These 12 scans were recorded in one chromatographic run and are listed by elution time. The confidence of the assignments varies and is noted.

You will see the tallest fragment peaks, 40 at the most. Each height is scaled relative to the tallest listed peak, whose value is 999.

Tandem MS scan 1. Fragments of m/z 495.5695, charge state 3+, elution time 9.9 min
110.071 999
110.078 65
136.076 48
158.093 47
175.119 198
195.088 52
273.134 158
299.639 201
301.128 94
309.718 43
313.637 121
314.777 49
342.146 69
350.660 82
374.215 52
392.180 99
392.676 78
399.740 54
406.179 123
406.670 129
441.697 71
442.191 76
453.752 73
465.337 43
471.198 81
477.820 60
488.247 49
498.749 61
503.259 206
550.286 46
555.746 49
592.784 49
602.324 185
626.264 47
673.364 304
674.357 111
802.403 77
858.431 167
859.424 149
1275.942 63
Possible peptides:
1) HYSTHGQ(deam)AVEQAR, very high, 98%
Matched intensity: 68%; Protein's organism: Drosophila melanogaster
Explained peaks:
  110.071 imm. H
  136.076 imm. Y
  158.093 y1-NH3
  175.119 y1
  195.088 int(HG)
  273.134 a2
  301.128 b2
  313.637 b5^2
  342.146 b6^2
  374.215 y3
  406.670 b7^2
  442.191 b8^2
  471.198 b4-H2O
  498.749 y9^2
  503.259 y4
  592.784 y11^2
  602.324 y5
  626.264 b5
  673.364 y6
  802.403 y7
  859.424 y8

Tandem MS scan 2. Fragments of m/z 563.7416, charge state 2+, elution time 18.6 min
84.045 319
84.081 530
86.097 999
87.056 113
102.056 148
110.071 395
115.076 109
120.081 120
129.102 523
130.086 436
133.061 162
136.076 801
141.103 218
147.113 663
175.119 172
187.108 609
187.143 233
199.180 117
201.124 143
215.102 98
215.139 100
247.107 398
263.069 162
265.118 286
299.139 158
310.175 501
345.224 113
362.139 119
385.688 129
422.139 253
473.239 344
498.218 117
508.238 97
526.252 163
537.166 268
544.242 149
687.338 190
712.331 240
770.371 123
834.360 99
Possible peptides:
1) EYM(ox)DVYYK, very high, 99%
Matched intensity: 50%; Protein's organism: Drosophila melanogaster
Explained peaks:
  84.045 imm. E-H2O
  84.081 imm. K-NH3
  102.056 a1
  129.102 y1-H2O
  130.086 y1-NH3
  136.076 imm. Y
  147.113 y1
  265.118 a2
  310.175 y2
  362.139 int(M(ox)DV)
  422.139 b3-H2O
  473.239 y3
  537.166 b4-H2O
  687.338 y5
  770.371 y6-CH4SO

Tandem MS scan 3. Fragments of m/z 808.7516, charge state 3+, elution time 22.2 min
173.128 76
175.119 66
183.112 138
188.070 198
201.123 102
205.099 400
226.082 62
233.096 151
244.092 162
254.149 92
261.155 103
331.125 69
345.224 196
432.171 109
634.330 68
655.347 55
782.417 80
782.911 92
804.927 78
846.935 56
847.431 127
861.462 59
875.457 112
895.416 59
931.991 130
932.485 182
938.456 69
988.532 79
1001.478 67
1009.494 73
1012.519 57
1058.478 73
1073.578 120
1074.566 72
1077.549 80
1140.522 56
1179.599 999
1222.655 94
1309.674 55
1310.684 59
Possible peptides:
1) VTATSNEIK(ac)ESPLHGTQNTINK, high, 90%
Matched intensity: 27%; Protein's organism: Gallus gallus
Explained peaks:
  173.128 a2
  183.112 b2-H2O
  201.123 b2
  254.149 b3-H2O
  261.155 y2
  331.125 int(SNE)
  432.171 int(TSNE)
  634.330 int(PLHGTQ)
  655.347 y12^2
  804.927 y14^2
  861.462 y15^2
  875.457 y8
  1012.519 y9
  1222.655 y11
  1309.674 y12
  1310.684 y12+i

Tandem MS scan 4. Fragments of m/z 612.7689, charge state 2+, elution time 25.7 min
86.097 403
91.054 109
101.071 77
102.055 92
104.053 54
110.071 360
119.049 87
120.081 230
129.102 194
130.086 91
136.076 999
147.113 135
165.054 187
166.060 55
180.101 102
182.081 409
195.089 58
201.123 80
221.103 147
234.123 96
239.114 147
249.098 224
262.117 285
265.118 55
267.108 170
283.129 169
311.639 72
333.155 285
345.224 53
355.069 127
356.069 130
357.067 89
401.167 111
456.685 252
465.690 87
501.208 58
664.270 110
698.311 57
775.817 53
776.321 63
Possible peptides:
1) EHYTHFDLY, low, 40%
2) something unlisted, low, 60%
Explained peaks:
  86.097 imm. L/I
  102.055 a1
  110.071 imm. H
  120.081 imm. F
  136.076 imm. Y
  182.081 y1
  239.114 a2
  249.098 b2-H2O
  265.118 int(YT)
  267.108 b2
  456.685 b7-H2O^2
  465.690 b7^2
  501.208 int(THFD)

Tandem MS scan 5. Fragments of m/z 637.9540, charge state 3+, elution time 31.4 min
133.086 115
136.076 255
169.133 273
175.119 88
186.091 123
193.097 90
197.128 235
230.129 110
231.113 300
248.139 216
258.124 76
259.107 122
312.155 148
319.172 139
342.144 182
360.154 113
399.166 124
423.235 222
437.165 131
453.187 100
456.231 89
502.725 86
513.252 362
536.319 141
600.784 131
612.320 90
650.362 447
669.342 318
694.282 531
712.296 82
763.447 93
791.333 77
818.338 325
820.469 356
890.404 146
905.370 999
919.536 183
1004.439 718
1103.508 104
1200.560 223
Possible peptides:
1) QFTGYDPVVSC[+45.9877]GVGHGSR, high, 90%
Protein's organism: Drosophila melanogaster
Explained peaks:
  136.076 imm. Y
  169.133 int(PV-CO)
  175.119 y1
  197.128 int(PV)
  248.139 a2
  258.124 b2-H2O
  259.107 b2-NH3
  312.155 int(DPV)
  319.172 y3
  360.154 b3-NH3
  437.165 int(TGYD)
  453.187 y9^2
  456.231 y4
  502.725 y10^2
  513.252 y5
  600.784 y12^2
  612.320 y6
  669.342 y7
  694.282 b6-H2O
  712.296 b6
  791.333 b7-H2O
  818.338 y8
  890.404 b8-H2O
  905.370 y9
  1004.439 y10
  1103.508 y11
  1200.560 y12

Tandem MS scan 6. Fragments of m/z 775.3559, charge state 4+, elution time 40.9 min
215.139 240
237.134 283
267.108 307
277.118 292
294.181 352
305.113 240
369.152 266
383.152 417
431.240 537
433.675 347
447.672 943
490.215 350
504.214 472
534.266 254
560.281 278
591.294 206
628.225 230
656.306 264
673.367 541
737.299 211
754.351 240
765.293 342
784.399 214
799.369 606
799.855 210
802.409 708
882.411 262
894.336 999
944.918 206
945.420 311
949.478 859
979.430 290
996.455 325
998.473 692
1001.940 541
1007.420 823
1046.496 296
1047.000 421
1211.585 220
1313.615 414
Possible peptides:
1) (+26)-YDEHGHEIPLEHNYQNFFELEHFK, high, 90%
Matched intensity: 68%; Protein's organism: Drosophila melanogaster
Explained peaks:
  267.108 int(EH)
  277.118 a2
  294.181 y2
  305.113 b2
  383.152 b6^2
  431.240 y3
  447.672 b7^2
  504.214 b8^2
  560.281 y4
  673.367 y5
  737.299 a6
  754.351 int(PLEHNY)
  765.293 b6
  784.399 y6-H2O
  802.409 y6
  894.336 b7
  944.918 b15^2
  945.420 b15^2+i
  949.478 y7
  979.430 a8
  1001.940 b16^2
  1007.420 b8
  1046.496 y16^2
  1047.000 y16^2+i

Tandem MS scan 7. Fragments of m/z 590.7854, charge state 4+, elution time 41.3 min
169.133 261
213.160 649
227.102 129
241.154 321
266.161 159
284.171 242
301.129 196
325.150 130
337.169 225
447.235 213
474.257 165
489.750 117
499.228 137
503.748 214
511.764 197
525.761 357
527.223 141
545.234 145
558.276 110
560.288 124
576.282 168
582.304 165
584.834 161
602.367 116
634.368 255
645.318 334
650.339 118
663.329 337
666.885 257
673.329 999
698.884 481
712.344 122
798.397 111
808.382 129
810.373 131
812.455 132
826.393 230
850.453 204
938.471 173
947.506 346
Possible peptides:
1) (+26)-TIVSHYWHLMETYPEYHK, very low, 35%
2) something unlisted, moderate, 65%
Explained peaks:
  213.160 a2
  227.102 int(PE)
  241.154 b2
  266.161 y2-H2O
  284.171 y2
  301.129 int(HY)
  337.169 y5^2
  447.235 y3
  525.761 b8^2
  527.223 int(PEYH)
  576.282 y4
  582.304 b9^2
  673.329 y5
  712.344 b11^2

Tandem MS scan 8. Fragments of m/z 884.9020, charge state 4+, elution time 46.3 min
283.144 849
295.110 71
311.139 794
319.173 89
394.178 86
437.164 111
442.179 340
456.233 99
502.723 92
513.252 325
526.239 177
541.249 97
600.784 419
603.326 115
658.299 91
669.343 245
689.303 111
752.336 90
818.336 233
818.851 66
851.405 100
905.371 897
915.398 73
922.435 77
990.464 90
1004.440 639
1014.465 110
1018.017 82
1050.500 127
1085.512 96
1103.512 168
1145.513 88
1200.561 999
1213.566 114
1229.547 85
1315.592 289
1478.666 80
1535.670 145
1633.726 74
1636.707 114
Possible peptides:
1) FYMVYPYHQPEVAQFTGYDPVVSC[+45.9877]GVGHGSR, high, 90%
Protein's organism: Drosophila melanogaster
Explained peaks:
  283.144 a2
  295.110 int(YM)
  311.139 b2
  319.173 y3
  394.178 int(YMV)
  437.164 int(TGYD)
  442.179 b3
  456.233 y4
  502.723 y10^2
  513.252 y5
  526.239 int(PYHQ)
  541.249 b4
  600.784 y12^2
  658.299 y13^2
  669.343 y7
  752.336 int(PYHQPE)
  818.336 y8
  905.371 y9
  1004.440 y10
  1103.512 y11
  1145.513 y22-H2O^2
  1200.561 y12
  1229.547 b9
  1315.592 y13
  1535.670 y15
  1636.707 y16

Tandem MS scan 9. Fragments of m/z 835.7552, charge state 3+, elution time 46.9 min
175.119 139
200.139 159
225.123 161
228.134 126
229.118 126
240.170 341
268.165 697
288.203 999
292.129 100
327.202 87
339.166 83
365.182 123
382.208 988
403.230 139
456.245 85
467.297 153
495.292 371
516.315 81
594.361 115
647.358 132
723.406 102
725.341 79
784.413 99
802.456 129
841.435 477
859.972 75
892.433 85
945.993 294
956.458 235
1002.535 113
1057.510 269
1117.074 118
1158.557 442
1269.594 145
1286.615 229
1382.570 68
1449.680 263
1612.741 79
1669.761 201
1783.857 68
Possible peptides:
1) (+26)-IQNIVELGYYQTTDGHMIDLR, high, 90%
Matched intensity: 86%; Protein's organism: Drosophila melanogaster
Explained peaks:
  175.119 y1
  200.139 int(NI-CO)
  228.134 int(NI)
  229.118 int(VE)
  240.170 a2
  268.165 b2
  288.203 y2
  292.129 int(YQ)
  327.202 int(NIV)
  365.182 b3-NH3
  382.208 b3
  403.230 y3
  456.245 int(NIVE)
  467.297 a4
  495.292 b4
  516.315 y4
  594.361 b5
  647.358 y5
  723.406 b6
  725.341 y12^2
  784.413 y6
  841.435 y7
  956.458 y8
  1057.510 y9
  1158.557 y10
  1269.594 y11-NH3
  1286.615 y11
  1449.680 y12
  1612.741 y13
  1669.761 y14

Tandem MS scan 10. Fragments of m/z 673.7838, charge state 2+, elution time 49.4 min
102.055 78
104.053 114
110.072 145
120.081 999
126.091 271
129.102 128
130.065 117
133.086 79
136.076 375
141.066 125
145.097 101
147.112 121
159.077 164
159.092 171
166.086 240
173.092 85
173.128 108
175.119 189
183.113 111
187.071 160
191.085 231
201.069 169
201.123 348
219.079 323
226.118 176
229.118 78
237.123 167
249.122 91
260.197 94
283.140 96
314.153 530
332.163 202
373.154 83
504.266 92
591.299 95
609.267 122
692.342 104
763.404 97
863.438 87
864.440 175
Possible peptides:
1) MSILSC[+45.9877]GPQM[+15.9949]AF, moderate, 70%
2) something unlisted, very low, 30%
Explained peaks:
  104.053 imm. M
  120.081 imm. F
  166.086 y1
  173.128 int(SI-CO)
  183.113 int(SI-H2O)
  191.085 a2
  201.069 b2-H2O
  201.123 int(SI)
  219.079 b2
  226.118 int(PQ)
  237.123 y2
  283.140 int(GPQ)
  314.153 b3-H2O
  332.163 b3
  373.154 int(PQM[+15.9949])
  609.267 y5

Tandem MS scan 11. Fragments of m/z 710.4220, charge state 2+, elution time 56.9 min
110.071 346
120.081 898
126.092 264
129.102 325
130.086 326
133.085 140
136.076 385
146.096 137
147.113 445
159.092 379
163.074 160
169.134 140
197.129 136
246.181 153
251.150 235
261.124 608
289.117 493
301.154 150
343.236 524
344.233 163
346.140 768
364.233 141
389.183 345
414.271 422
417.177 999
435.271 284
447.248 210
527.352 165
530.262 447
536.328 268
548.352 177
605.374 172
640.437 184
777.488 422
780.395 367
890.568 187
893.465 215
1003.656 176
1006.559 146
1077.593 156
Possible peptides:
1) (+26)-FDGALIHLIAPVK, high, 90%
Matched intensity: 80%
Explained peaks:
  110.071 imm. H
  120.081 imm. F
  129.102 y1-H2O
  130.086 y1-NH3
  146.096 a1
  147.113 y1
  169.134 int(PV-CO)
  197.129 int(PV)
  246.181 y2
  251.150 int(IH)
  261.124 a2
  289.117 b2
  343.236 y3
  346.140 b3
  364.233 int(LIH)
  389.183 a4
  414.271 y4
  417.177 b4
  435.271 int(ALIH)
  447.248 b8^2
  527.352 y5
  530.262 b5
  640.437 y6
  777.488 y7
  780.395 b7
  890.568 y8
  1003.656 y9
  1006.559 b9
  1077.593 b10

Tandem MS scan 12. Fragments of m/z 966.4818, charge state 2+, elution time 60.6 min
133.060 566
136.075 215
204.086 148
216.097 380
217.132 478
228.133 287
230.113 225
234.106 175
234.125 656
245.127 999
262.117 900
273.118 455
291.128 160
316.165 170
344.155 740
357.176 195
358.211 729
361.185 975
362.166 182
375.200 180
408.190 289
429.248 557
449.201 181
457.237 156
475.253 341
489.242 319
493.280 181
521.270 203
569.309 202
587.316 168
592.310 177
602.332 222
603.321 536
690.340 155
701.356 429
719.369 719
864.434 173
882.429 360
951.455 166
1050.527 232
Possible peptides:
1) NFVQIDSFVYPFIAGTN, very high, 99%
Matched intensity: 89%; Protein's organism: Drosophila melanogaster
Explained peaks:
  133.060 y1
  136.075 imm. Y
  216.097 y2-H2O
  217.132 int(PF-CO)
  228.133 int(VQ)
  230.113 int(AGT)
  234.106 y2
  234.125 a2
  245.127 int(PF)
  262.117 b2
  273.118 y3-H2O
  291.128 y3
  344.155 b3-NH3
  357.176 int(QID)
  358.211 int(PFI)
  361.185 b3
  362.166 y4
  375.200 int(FVQ)
  408.190 int(YPF)
  429.248 int(PFIA)
  449.201 int(DSFV)
  457.237 y5-H2O
  475.253 y5
  489.242 b4
  521.270 int(YPFI)
  587.316 int(PFIAGT)
  602.332 b5
  701.356 y7-H2O
  719.369 y7
  864.434 y8-H2O
  882.429 y8
  951.455 b8
  1050.527 b9

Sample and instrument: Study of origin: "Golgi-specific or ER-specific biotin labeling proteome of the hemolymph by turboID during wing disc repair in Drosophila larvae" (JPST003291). The material is from Drosophila melanogaster. Recorded for this sample: material: larval hemolymph; genotype: fat body Mgat2-V5-TurboID (Golgi-targeted); treatment: wing disc ablation. Protein digestion was performed with trypsin. The mass spectrometer used was Q Exactive, with HCD as the fragmentation method.